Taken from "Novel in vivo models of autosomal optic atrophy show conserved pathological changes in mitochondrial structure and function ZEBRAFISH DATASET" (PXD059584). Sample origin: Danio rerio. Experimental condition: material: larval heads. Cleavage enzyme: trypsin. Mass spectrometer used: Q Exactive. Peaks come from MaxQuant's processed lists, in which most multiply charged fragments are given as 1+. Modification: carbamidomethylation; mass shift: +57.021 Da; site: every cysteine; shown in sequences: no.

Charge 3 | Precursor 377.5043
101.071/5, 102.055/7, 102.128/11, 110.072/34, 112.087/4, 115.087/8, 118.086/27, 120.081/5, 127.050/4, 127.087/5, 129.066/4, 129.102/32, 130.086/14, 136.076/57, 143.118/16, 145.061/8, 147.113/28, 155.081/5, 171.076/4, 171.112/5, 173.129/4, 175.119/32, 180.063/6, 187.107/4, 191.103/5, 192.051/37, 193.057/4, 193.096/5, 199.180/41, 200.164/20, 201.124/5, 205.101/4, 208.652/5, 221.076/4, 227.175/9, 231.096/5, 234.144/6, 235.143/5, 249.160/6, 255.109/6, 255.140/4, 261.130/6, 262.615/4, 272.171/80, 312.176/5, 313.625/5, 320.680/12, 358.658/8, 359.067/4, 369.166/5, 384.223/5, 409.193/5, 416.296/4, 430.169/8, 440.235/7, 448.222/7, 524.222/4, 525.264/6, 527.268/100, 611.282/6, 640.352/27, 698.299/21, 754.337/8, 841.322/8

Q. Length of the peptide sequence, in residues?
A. It contains 9 residues.

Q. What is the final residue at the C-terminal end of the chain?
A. Arginine, symbol R.

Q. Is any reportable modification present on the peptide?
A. Yes (deamidation on N4).

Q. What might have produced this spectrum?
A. DRHN[+0.9840]GYDPR, probability 95%

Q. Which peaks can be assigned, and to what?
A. y1 +R at 175.119 | y2 +P at 272.171 | b3 +DRH at 409.193 | b3^2 at 205.101 | b4 +N[+0.9840] at 524.222 | b4^2 at 262.615 | b7^2 +GYD at 430.169 | b2-NH3 at 255.109 | b7-H2O at 841.322 | imm. H at 110.072 | imm. R-NH3 at 112.087 | imm. Y at 136.076

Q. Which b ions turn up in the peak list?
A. b3, b4 and b7.

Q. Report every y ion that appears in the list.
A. y1 and y2.

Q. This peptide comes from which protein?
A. Creatine kinase S-type, mitochondrial (ckmt2a, A0A2R9YJH5), residues 128 to 136.